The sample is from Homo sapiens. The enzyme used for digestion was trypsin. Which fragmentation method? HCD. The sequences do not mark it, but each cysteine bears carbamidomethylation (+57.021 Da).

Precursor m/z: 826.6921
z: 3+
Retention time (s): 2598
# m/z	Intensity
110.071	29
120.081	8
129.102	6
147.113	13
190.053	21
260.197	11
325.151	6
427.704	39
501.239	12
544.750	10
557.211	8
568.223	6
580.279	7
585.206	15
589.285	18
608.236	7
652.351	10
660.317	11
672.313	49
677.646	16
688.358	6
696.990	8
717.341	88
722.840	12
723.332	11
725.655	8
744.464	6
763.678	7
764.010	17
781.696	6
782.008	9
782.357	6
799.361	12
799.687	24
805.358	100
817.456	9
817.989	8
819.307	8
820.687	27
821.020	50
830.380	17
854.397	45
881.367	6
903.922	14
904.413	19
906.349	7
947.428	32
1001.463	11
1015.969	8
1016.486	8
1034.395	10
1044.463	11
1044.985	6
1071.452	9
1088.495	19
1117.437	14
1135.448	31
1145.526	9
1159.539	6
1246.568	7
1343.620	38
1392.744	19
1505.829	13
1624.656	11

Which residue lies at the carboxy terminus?
R (arginine).

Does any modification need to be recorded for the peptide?
Yes, report acetylation on the N-terminus and oxidation on M1.

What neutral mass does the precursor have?
M = (m/z − 1.00728) × 3 = 2477.054 Da.

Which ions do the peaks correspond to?
- y6, 589.285
- y7, 660.317
- y8, 717.341
- y9, 854.397
- y9++, 427.704
- y10, 1001.463
- y10++, 501.239
- y11, 1088.495
- y11++, 544.750
- y12, 1159.539
- y12++, 580.279
- y13, 1246.568
- y14, 1343.620
- y14++, 672.313
- y15++, 722.840
- y17++, 830.380
- y18++, 903.922
- y19++, 947.428
- y20++, 1015.969
- y21++, 1044.463
- y23+++, 763.678
- b1, 190.053
- b5, 585.206
- b7, 819.307
- b8, 906.349
- b9, 1034.395
- b10, 1135.448
- b10++, 568.223
- b15, 1624.656
- b16++, 881.367
- b10-CH4SO, 1071.452
- b10-H2O, 1117.437
- b11-NH3++, 608.236
- a5, 557.211
- precursor-CH4SO+++, 805.358
- precursor-H2O+++, 820.687
- precursor-NH3+++, 821.020
- immonium H, 110.071
- immonium F, 120.081
- y23+++ 13C, 764.010

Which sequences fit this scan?
[Acetyl]-M[Oxidation]NSGHSFSQTPSASFHGAGGGWGR - secure, 99%